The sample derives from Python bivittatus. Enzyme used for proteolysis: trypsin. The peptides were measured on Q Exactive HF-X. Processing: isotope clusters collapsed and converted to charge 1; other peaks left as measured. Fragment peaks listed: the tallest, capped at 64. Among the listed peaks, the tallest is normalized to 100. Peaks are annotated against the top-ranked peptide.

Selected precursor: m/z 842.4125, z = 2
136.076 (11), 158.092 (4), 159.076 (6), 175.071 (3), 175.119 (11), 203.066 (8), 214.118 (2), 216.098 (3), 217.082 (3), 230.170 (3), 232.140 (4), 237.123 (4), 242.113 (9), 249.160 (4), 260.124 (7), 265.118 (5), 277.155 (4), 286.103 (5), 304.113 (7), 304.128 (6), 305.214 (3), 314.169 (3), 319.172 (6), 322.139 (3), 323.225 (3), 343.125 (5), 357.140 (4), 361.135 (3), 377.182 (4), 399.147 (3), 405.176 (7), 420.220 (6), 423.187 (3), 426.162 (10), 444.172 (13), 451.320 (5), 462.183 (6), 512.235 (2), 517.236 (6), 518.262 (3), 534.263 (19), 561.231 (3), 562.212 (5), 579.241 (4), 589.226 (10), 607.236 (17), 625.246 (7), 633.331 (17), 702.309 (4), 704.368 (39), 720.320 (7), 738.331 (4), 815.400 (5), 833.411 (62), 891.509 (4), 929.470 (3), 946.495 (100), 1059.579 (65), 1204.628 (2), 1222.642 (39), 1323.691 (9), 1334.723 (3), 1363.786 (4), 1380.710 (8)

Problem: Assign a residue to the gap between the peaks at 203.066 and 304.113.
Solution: Subtraction gives 101.047, which matches the residue mass of threonine (T) (101.048).

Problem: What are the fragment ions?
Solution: 175.119 y1 +R; 232.140 y2 +G; 319.172 y3 +S; 420.220 y4 +T; 534.263 y5 +N; 633.331 y6 +V; 704.368 y7 +A; 833.411 y8 +E; 946.495 y9 +I; 1059.579 y10 +I; 1222.642 y11 +Y; 1323.691 y12 +T; 1380.710 y13 +G; 203.066 b2 +SD; 304.113 b3 +T; 361.135 b4 +G; 462.183 b5 +T; 625.246 b6 +Y; 738.331 b7 +I; 158.092 y1-NH3; 517.236 y5-NH3; 815.400 y8-H2O; 929.470 y9-NH3; 1204.628 y11-H2O; 286.103 b3-H2O; 343.125 b4-H2O; 444.172 b5-H2O; 607.236 b6-H2O; 720.320 b7-H2O; 175.071 a2; 159.076 internal TG; 214.118 internal VN; 216.098 internal NT; 217.082 internal DT; 237.123 internal TY-CO; 242.113 internal TGT-H2O; 249.160 internal YI-CO; 260.124 internal TGT; 265.118 internal TY; 277.155 internal YI; 304.128 internal GTY-H2O; 314.169 internal IEA; 322.139 internal GTY; 423.187 internal TGTY; 136.076 imm(Y)

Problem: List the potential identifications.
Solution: SDTGTYIIEAVNTSGR
Confidence: confident
Other possibilities: -

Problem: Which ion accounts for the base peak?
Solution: That peak, m/z 946.495, is y9: the last 9 residues (IEAVNTSGR), charge 1+.